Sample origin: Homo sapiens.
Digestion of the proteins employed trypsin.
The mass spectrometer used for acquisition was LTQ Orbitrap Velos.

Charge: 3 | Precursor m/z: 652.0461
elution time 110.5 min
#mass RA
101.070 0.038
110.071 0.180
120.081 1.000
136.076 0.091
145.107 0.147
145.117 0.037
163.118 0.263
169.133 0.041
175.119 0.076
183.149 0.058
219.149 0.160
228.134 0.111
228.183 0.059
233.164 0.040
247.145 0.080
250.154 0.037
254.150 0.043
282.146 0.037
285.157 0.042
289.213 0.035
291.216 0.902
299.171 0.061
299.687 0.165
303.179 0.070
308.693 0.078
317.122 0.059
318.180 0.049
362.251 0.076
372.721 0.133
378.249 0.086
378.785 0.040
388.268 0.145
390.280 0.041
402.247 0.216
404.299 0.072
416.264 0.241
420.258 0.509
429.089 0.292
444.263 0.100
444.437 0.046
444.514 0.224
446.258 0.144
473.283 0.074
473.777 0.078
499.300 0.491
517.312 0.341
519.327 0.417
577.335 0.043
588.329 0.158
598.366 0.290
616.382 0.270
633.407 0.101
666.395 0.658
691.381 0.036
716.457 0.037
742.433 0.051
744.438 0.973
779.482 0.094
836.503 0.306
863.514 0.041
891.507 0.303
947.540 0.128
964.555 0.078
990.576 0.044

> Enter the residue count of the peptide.
15 residues.

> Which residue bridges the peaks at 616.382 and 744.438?
For a gap of 128.056, the match is glutamine (Q), with residue mass 128.059.

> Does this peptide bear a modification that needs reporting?
Yes, record an iTRAQ 4-plex tag on the N-terminus and an iTRAQ 4-plex tag on K15.

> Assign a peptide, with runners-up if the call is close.
(+144.10)-SALTVQFVQGIFVEK(+144.10)
Chance of being right: 99%

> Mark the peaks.
101.07 immonium Q
120.08 immonium F
219.15 internal FV-28
228.13 internal VQ
247.15 internal FV
285.16 internal VQG
291.22 y1
299.17 internal QGI
303.18 b2
318.18 internal GIF
388.27 a3
402.25 y2-18
416.26 b3
420.26 y2
473.78 y7-18^2
499.30 b4-18
517.31 b4
519.33 y3
598.37 b5-18
616.38 b5
666.40 y4
744.44 b6
779.48 y5
836.50 y6
863.51 a7
891.51 b7
947.54 y7-17
964.56 y7
990.58 b8

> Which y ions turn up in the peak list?
y1, y2, y3, y4, y5, y6 and y7.

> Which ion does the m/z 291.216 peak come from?
Peak m/z 291.216 -> y1: the last residue (K), charge 1+.

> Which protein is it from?
Ras-related protein Rap-1A (RAP1A, P62834), residues 17 to 31; it is shared, with other genes numbering 2.